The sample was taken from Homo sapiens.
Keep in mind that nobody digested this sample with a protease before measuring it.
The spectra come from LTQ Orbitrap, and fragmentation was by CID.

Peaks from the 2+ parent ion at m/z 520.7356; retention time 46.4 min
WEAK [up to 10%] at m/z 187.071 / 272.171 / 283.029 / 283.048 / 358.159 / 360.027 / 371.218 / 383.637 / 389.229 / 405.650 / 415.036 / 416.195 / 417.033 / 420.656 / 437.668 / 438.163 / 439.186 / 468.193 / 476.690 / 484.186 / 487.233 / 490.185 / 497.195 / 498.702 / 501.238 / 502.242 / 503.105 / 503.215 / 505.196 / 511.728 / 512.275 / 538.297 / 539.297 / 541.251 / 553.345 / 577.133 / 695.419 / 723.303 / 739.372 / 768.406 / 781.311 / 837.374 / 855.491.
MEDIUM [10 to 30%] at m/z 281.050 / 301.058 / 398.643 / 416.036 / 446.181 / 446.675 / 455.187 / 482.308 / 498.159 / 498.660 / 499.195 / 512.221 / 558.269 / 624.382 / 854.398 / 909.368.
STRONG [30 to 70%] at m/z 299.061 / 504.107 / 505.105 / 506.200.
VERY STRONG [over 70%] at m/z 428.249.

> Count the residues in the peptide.
Residues: 9.

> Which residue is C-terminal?
It is leucine or isoleucine (L/I).

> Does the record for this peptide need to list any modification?
No, nothing to report.

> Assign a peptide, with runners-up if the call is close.
1. GEDNDHLQL: 99%

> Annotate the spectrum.
- 187.071: b(2)
- 446.181: b(8)-H2O 2+
- 446.675: b(8)-NH3 2+
- 455.187: b(8) 2+
- 511.728: prec-H2O 2+
- 512.221: prec-NH3 2+
- 739.372: y(6)
- 781.311: b(7)
- 837.374: y(7)-NH3
- 854.398: y(7)
- 909.368: b(8)